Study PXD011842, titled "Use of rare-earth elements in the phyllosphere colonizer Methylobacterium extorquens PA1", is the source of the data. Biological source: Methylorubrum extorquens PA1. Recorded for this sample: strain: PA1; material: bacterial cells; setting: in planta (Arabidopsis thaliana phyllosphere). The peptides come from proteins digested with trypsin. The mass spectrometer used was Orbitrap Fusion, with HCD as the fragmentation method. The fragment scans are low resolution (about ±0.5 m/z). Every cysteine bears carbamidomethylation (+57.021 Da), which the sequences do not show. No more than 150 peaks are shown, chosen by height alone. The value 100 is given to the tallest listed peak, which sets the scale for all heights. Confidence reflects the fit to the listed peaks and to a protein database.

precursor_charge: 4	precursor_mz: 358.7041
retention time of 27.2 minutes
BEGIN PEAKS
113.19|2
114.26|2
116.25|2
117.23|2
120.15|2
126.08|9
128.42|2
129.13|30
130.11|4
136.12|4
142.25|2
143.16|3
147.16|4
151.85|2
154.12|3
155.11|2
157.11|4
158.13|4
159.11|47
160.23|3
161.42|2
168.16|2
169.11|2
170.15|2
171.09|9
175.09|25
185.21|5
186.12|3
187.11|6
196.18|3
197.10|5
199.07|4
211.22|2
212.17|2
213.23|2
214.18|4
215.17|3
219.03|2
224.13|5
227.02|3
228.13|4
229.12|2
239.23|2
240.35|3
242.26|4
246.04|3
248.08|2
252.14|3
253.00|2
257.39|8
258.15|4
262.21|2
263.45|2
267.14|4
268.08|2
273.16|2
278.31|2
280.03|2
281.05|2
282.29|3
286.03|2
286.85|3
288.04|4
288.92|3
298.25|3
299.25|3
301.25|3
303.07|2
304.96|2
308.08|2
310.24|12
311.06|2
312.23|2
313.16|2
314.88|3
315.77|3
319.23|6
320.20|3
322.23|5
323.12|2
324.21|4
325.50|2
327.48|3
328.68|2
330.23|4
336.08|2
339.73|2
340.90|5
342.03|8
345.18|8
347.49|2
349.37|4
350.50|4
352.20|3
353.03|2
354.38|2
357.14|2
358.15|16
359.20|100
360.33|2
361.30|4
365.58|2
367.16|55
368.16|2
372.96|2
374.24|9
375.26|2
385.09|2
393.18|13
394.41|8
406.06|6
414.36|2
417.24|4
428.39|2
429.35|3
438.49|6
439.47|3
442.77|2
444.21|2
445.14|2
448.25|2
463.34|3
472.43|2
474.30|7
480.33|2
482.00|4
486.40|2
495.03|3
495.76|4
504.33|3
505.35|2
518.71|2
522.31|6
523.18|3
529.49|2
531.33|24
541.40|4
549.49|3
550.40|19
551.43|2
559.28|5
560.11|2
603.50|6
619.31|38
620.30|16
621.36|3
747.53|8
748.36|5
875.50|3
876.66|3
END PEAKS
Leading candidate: ESVQLKKPEAFR (99%)
Chemical formula: C64H106N18O19
Monoisotopic mass: 1430.7882 Da
Precursor error: -0.6 ppm
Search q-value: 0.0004
Precursor neutral mass: 1430.787 Da
Residues the ladder does not order: E1-S2
Peak identities: 120.15 Imm-F, 175.09 y1, 197.10 y3++, 310.24 y5++, 322.23 y2, 374.24 y6++, 393.18 y3, 406.06 y10+++, 438.49 y7++, 444.21 b4, 522.31 y4, 523.18 y4 M+1, 559.28 y9++, 619.31 y5, 620.30 y5 M+1, 747.53 y6, 748.36 y6 M+1, 875.50 y7